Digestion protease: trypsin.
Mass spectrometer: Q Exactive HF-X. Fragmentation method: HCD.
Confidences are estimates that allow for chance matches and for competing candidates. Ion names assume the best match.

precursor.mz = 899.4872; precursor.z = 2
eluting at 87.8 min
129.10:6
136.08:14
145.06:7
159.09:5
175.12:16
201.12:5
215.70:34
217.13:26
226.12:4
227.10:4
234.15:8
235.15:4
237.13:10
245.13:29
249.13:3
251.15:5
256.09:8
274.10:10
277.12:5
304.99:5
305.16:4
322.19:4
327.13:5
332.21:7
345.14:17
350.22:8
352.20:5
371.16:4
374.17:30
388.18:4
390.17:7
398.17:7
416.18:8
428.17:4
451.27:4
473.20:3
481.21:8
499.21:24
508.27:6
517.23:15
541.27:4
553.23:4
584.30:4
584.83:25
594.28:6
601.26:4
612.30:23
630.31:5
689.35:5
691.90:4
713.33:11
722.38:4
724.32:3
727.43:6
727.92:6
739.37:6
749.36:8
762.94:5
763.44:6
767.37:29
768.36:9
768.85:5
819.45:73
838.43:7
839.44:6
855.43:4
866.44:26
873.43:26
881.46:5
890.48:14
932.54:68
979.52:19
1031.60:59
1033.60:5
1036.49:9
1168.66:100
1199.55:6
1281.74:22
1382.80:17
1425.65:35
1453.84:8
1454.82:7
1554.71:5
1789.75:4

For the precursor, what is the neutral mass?
1796.960 Da, obtained as 2 × (m/z − 1.00728).

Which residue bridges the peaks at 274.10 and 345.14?
The peaks are 71.04 apart, matching alanine (A) with residue mass 71.04.

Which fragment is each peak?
{"1168.66": "y9", "819.45": "y6", "932.54": "y7", "1031.60": "y8", "767.37": "b8", "866.44": "b9", "584.83": "y9^2", "499.21": "b6-H2O", "612.30": "b7-H2O", "1281.74": "y10", "979.52": "b10", "345.14": "b4", "1382.80": "y11", "175.12": "y1", "517.23": "b6", "890.48": "parent-H2O^2", "274.10": "b3", "237.13": "internal-HV", "1453.84": "y12", "416.18": "b5", "749.36": "b8-H2O", "350.22": "internal-IHV", "256.09": "b3-H2O", "145.06": "b2", "398.17": "b5-H2O", "508.27": "y3", "763.44": "y13^2+i", "727.43": "y12^2", "630.31": "b7", "159.09": "W immonium", "327.13": "b4-H2O", "762.94": "y13^2", "251.15": "internal-IH", "352.20": "internal-TIH", "691.90": "y11^2", "322.19": "y2", "305.16": "y2-NH3"}

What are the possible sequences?
GSEAATIHVLPTLWFR
Certainty: 99%
Runners-up: n/a

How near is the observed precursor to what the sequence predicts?
Calculated m/z: 899.4860; error: +1.4 ppm.

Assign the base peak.
m/z 1168.66 is y9: the last 9 residues (HVLPTLWFR), charge 1+.

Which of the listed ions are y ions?
y1, y2, y3, y6, y7, y8, y9, y10, y11, y12 and y13.